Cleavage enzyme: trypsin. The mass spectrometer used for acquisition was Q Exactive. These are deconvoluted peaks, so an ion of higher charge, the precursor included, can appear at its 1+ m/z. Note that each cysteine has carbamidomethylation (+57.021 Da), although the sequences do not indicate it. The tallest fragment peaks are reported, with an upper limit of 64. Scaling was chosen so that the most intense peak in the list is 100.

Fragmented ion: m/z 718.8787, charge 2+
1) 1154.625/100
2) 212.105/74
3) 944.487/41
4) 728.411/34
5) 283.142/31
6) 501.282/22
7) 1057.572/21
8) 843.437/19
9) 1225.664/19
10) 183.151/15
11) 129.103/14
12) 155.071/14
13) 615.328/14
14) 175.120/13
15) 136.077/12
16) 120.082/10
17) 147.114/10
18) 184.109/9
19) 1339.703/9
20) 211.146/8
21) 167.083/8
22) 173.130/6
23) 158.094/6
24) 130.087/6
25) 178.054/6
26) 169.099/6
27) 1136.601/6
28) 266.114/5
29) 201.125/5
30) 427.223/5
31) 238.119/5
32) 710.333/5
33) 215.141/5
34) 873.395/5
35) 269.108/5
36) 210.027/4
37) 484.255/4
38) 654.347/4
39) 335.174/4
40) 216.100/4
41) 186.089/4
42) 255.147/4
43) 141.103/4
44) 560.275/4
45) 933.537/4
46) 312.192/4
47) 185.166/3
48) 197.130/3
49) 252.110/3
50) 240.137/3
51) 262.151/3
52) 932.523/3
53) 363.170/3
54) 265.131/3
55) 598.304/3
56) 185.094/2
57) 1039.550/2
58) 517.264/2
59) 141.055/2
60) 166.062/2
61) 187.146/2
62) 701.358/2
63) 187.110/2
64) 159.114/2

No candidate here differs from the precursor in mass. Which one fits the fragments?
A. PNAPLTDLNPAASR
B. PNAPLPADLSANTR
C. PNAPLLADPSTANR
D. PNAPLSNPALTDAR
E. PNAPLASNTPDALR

A - PNAPLTDLNPAASR.

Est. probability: 99%
Marked peaks: {"internal AP-CO": 141.103, "y1-NH3+": 158.094, "internal AP": 169.099, "y1+": 175.120, "internal PL-CO": 183.151, "a2+": 184.109, "internal NA": 186.089, "internal LT-CO": 187.146, "internal LT-H2O": 197.130, "internal PL": 211.146, "b2+": 212.105, "internal LT": 215.141, "internal PAA": 240.137, "a3+": 255.147, "y2+": 262.151, "b3-H2O+": 265.131, "b3-NH3+": 266.114, "b3+": 283.142, "internal PLT": 312.192, "b4-NH3+": 363.170, "internal PLTD": 427.223, "y5-NH3+": 484.255, "y5+": 501.282, "y6-NH3+": 598.304, "y6+": 615.328, "internal PLTDLN": 654.347, "y7+": 728.411, "y8+": 843.437, "y9+": 944.487, "y10+": 1057.572, "y11+": 1154.625, "y12+": 1225.664, "y13+": 1339.703}